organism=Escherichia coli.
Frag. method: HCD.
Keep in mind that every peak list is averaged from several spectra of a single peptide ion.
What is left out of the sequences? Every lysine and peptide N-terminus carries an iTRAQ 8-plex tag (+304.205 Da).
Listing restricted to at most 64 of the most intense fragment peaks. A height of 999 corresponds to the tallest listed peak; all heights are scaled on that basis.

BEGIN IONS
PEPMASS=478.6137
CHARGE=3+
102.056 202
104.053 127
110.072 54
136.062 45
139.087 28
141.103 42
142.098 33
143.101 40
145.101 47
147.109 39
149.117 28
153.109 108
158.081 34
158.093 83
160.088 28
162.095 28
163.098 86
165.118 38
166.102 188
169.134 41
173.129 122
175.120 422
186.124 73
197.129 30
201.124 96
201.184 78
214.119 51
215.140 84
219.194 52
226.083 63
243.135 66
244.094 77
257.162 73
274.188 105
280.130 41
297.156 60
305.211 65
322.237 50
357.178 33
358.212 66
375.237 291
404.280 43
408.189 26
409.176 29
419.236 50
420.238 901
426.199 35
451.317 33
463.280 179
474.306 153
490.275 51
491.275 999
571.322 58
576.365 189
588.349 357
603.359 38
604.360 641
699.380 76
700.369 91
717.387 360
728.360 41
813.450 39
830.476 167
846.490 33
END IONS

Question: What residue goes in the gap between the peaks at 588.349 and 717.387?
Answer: Between the peaks lies a gap of 129.038, matching glutamate (E), for which the residue mass is 129.043.

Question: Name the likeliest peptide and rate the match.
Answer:
#1 DALLENVTVR	99%

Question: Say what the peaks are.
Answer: immonium E = 102.056 | y1-NH3 = 158.093 | VT-CO internal = 173.129 | y1 = 175.120 | NV-CO internal = 186.124 | VT internal = 201.124 | NV internal = 214.119 | LE-CO internal = 215.140 | EN-H2O internal = 226.083 | LE internal = 243.135 | EN internal = 244.094 | y2-NH3 = 257.162 | y2 = 274.188 | intact tag = 305.211 | LEN internal = 357.178 | y3-NH3 = 358.212 | y3 = 375.237 | b1 = 420.238 | a2 = 463.280 | y4 = 474.306 | b2 = 491.275 | y5-NH3 = 571.322 | a3 = 576.365 | y5 = 588.349 | b3 = 604.360 | y6-H2O = 699.380 | y6-NH3 = 700.369 | y6 = 717.387 | y7-NH3 = 813.450 | y7 = 830.476 | b5 = 846.490

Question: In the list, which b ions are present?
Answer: b1, b2, b3 and b5.

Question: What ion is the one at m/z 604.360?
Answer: It is b3 at m/z 604.360: the first 3 residues (DAL), charge 1+.

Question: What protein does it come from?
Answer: Phosphoenolpyruvate carboxykinase (ATP) (pckA, P22259), residues 307 to 316.

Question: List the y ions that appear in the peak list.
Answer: y1, y2, y3, y4, y5, y6 and y7.